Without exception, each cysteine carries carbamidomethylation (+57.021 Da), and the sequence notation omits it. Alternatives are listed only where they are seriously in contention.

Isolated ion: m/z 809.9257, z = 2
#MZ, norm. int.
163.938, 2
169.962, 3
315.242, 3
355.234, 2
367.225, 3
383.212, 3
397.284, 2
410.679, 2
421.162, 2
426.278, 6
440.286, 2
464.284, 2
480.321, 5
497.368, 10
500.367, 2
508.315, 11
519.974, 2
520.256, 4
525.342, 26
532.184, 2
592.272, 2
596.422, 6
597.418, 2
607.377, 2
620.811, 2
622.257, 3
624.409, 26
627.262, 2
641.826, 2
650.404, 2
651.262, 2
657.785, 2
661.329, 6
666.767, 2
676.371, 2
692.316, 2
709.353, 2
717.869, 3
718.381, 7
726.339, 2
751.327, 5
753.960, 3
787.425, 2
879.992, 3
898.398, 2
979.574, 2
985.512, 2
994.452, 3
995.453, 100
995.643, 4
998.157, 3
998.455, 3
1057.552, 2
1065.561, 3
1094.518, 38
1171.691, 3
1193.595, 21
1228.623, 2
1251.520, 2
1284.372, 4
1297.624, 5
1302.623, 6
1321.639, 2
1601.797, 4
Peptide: ALLQVVPFTDCVEK
Certainty: 0.99
Modifications: only the fixed ones | Elemental formula: C73H119N17O22S | Calculated mass: 1617.8436 Da | Intensity explained: 64% | Precursor neutral mass: 1617.837 Da | Residues whose order the peaks leave open: A1-L2, T9-K14
Peak assignments:
355.234,internal LLQ
426.278,b4
440.286,internal LQVV
508.315,b5-17
525.342,b5
607.377,b6-17
624.409,b6
661.329,y11^2
709.353,y12-17^2
717.869,y12^2
751.327,y6
898.398,y7
995.453,y8
1094.518,y9
1193.595,y10
1321.639,y11

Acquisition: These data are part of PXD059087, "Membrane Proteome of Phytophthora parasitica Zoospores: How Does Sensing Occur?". The sample was obtained from Phytophthora nicotianae. The study asks which membrane proteins of Phytophthora parasitica zoospores could mediate environmental sensing, and whether they are polarized between flagella and cell body. Flagella and cell bodies were separated by vortexing, enriched for membrane proteins, gel-fractionated into bands and analysed by label-free LC-MS/MS in four biological replicates per fraction. Sample conditions: material: zoospore cell body membrane fraction; time: zoospore stage; medium: V8 liquid medium, then 2% water agar for 7 days, zoospores released in water; extract: membrane-enriched (Mem-PER), SDS-PAGE gel band in-gel tryptic digest. Protein cleavage by trypsin. The measurements were made on timsTOF Pro.